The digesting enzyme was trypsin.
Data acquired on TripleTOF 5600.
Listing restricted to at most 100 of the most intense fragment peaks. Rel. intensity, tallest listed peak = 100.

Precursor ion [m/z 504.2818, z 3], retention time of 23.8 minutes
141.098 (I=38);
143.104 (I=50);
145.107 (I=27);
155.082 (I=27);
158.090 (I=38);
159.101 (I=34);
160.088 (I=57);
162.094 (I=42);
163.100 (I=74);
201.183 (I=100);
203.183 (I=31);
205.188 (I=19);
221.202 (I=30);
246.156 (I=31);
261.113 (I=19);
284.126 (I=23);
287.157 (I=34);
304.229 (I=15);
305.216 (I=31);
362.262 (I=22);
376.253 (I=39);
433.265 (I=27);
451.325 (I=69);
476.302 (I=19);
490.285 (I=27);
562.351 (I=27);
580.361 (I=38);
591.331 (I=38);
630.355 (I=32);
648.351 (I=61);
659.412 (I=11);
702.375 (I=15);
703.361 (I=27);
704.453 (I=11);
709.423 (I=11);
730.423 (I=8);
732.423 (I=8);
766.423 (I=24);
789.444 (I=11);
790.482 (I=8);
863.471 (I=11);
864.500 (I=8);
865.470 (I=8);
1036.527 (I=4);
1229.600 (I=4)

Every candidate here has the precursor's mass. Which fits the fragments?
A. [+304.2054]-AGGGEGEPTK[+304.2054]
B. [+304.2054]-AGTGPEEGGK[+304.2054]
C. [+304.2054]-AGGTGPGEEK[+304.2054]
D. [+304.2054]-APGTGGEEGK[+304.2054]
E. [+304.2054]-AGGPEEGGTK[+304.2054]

Answer: C, [+304.2054]-AGGTGPGEEK[+304.2054].

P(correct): 0.99
What each peak is:
  451.33 y1
  580.36 y2
  766.42 y4
  863.47 y5
  376.25 b1
  433.27 b2
  490.29 b3
  591.33 b4
  648.35 b5
  562.35 y2-H2O
  630.36 b5-H2O